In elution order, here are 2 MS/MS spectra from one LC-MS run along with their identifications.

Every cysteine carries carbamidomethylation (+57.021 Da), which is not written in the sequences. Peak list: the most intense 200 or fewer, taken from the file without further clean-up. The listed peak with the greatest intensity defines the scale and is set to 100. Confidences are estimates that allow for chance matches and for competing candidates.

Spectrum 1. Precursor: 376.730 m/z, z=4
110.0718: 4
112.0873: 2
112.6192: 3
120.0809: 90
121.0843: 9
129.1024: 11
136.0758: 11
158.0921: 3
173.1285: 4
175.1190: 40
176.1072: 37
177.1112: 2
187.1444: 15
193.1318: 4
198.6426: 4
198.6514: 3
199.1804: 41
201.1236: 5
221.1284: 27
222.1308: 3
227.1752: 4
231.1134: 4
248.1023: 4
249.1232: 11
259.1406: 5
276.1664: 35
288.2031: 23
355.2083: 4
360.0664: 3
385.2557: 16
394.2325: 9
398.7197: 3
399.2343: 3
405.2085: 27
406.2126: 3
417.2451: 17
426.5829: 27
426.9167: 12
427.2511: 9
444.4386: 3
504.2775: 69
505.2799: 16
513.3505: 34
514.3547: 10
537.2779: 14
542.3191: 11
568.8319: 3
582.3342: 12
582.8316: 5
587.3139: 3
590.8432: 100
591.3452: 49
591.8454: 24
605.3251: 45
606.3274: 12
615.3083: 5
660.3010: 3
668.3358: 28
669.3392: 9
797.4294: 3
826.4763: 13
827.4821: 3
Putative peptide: ILPPTRPTDKPLR
Estimated probability: 99%
Lower-ranked matches: -
What each peak is: 112.0873 -> immonium R-NH3; 158.0921 -> y1-NH3; 175.1190 -> y1; 193.1318 -> y3(2+); 199.1804 -> a2; 227.1752 -> b2; 276.1664 -> y7(3+); 288.2031 -> y2; 355.2083 -> int. PTR; 385.2557 -> y3; 394.2325 -> y10(3+); 426.5829 -> y11(3+); 426.9167 -> y11(3+) M+1; 427.2511 -> y11(3+) M+2; 513.3505 -> y4; 514.3547 -> y4 M+1; 542.3191 -> y9(2+); 582.3342 -> y10-NH3(2+); 582.8316 -> y10-NH3(2+) M+1; 590.8432 -> y10(2+); 591.3452 -> y10(2+) M+1; 591.8454 -> y10(2+) M+2; 668.3358 -> int. PTRPTD; 669.3392 -> int. PTRPTD M+1; 826.4763 -> y7; 827.4821 -> y7 M+1

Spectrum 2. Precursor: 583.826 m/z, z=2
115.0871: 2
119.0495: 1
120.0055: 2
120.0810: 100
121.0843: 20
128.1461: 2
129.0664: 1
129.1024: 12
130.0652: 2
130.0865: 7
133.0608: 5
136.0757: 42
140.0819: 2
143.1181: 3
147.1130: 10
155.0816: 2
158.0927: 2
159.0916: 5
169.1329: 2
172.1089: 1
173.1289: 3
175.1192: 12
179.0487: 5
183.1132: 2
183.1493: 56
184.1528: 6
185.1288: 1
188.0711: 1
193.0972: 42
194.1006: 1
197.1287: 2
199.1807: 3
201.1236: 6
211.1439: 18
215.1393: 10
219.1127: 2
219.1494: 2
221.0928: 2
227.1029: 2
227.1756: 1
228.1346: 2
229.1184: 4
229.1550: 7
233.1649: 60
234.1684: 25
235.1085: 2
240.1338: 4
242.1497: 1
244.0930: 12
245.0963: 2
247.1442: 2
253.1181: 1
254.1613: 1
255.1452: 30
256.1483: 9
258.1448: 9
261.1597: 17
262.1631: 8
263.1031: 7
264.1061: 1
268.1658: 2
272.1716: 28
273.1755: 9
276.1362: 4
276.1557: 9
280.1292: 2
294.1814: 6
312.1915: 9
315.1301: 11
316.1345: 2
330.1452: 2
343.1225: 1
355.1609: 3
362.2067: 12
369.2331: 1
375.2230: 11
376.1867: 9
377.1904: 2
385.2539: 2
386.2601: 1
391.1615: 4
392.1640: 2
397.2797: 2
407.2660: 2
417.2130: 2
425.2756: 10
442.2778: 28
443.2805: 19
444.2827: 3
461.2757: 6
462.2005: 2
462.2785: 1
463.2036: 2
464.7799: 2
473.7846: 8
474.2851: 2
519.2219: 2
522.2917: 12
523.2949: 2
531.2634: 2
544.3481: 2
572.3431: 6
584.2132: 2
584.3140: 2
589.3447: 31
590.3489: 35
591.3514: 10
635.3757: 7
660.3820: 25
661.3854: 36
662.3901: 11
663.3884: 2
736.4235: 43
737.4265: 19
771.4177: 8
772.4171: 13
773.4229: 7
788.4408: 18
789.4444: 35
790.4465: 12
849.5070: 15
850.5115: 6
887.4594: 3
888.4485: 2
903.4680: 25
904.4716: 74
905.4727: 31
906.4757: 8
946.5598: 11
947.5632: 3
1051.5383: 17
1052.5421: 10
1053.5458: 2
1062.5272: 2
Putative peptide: GYPITLFVEK
Estimated probability: 99%
Lower-ranked matches: -
What each peak is: 120.0810 -> immonium F; 121.0843 -> immonium F M+1; 129.1024 -> y1-H2O; 130.0865 -> y1-NH3; 136.0757 -> immonium Y; 147.1130 -> y1; 193.0972 -> a2; 194.1006 -> a2 M+1; 221.0928 -> b2; 258.1448 -> y2-H2O; 276.1557 -> y2; 294.1814 -> int. PIT-H2O; 312.1915 -> int. PIT; 362.2067 -> int. TLF; 375.2230 -> y3; 376.1867 -> int. FVE; 377.1904 -> int. FVE M+1; 425.2756 -> int. PITL; 461.2757 -> int. TLFV; 462.2785 -> int. TLFV M+1; 464.7799 -> y8-H2O(2+); 473.7846 -> y8(2+); 474.2851 -> y8(2+) M+1; 522.2917 -> y4; 523.2949 -> y4 M+1; 572.3431 -> int. PITLF; 635.3757 -> y5; 736.4235 -> y6; 737.4265 -> y6 M+1; 849.5070 -> y7; 850.5115 -> y7 M+1; 946.5598 -> y8; 947.5632 -> y8 M+1

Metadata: In terms of species, the sample is from Homo sapiens. Conditions of this sample: material: sputum. Proteolysis: trypsin. The spectra were recorded on Q Exactive HF.